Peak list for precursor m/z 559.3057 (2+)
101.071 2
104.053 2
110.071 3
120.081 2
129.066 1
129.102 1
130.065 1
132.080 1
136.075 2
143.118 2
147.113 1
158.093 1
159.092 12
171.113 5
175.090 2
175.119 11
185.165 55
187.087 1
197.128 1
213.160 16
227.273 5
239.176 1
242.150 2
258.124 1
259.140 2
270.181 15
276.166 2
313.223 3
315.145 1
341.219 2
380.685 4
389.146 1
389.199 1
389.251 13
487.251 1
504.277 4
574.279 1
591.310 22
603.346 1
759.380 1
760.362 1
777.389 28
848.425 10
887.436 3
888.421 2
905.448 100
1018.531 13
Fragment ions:
101.071: GA-28 internal
129.066: GA internal
143.118: LG-28 internal
158.093: y(1)-17
159.092: imm(W)
171.113: LG internal
175.119: y(1)
185.165: a(2)
213.160: b(2)
242.150: LGA internal
258.124: AW internal
259.140: y(2)-17
270.181: b(3)
276.166: y(2)
313.223: a(4)
315.145: GAW internal
341.219: b(4)
380.685: y(6)-17^2+
389.146: WSD internal
389.199: y(6)^2+
389.251: y(3)
487.251: y(4)-17
504.277: y(4)
574.279: y(5)-17
591.310: y(5)
759.380: y(6)-18
760.362: y(6)-17
777.389: y(6)
848.425: y(7)
887.436: y(8)-18
888.421: y(8)-17
905.448: y(8)
1018.531: y(9)
Top candidate: VLGAWSDLTR
Conf.: secure, 99%
Chemical formula: C50H80N14O15
Monoisotopic mass: 1116.5928 Da
Precursor error: +3.7 ppm
Intensity explained: 93%
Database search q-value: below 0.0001

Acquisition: Proteins were subjected to digestion with trypsin. The data were collected using HCD fragmentation.